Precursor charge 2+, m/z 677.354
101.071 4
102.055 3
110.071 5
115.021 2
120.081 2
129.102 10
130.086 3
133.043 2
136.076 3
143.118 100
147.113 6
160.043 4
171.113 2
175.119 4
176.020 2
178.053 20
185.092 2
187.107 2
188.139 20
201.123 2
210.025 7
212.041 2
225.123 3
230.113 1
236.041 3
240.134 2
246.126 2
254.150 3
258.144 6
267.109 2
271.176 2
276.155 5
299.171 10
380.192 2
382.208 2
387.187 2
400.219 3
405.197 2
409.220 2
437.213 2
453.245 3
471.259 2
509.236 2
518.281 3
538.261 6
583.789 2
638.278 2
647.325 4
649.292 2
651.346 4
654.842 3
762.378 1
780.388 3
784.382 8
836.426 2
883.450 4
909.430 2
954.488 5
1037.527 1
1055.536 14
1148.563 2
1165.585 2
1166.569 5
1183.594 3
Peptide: [Carbamidomethyl]-IQTAVHEIEEK (prob. 85%)
Modified residues: carbamidomethylation on the N-terminus; Theoretical neutral mass: 1352.6936 Da; Explained intensity: 68%; Bonds covered: 10 of 10; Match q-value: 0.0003; Observed mass: 1352.693 Da; Residues the ladder does not order: none
Ion assignments: Q immonium at 101.071, E immonium at 102.055, H immonium at 110.071, y1-H2O+ at 129.102, y1-NH3+ at 130.086, a1+ at 143.118, y1+ at 147.113, b1+ at 171.113, int. QT at 230.113, y2-H2O+ at 258.144, int. HE at 267.109, a2+ at 271.176, y2+ at 276.155, b2+ at 299.171, int. HEI at 380.192, b3-H2O+ at 382.208, y3-H2O+ at 387.187, b3+ at 400.219, y3+ at 405.197, int. TAVH at 409.220, int. AVHE at 437.213, b4-H2O+ at 453.245, b4+ at 471.259, int. HEIE at 509.236, y4+ at 518.281, y10-NH3++ at 583.789, y5+ at 647.325, y6+ at 784.382, b7+ at 836.426, y7+ at 883.450, y8+ at 954.488, y9-H2O+ at 1037.527, y9+ at 1055.536, y10-H2O+ at 1165.585, y10-NH3+ at 1166.569, y10+ at 1183.594

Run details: Taxonomy: Macrostomum lignano. Sample conditions: strain: DV1; material: adhesive footprints. Digestion enzyme: trypsin. Acquisition details: instrument Q Exactive, fragmentation HCD.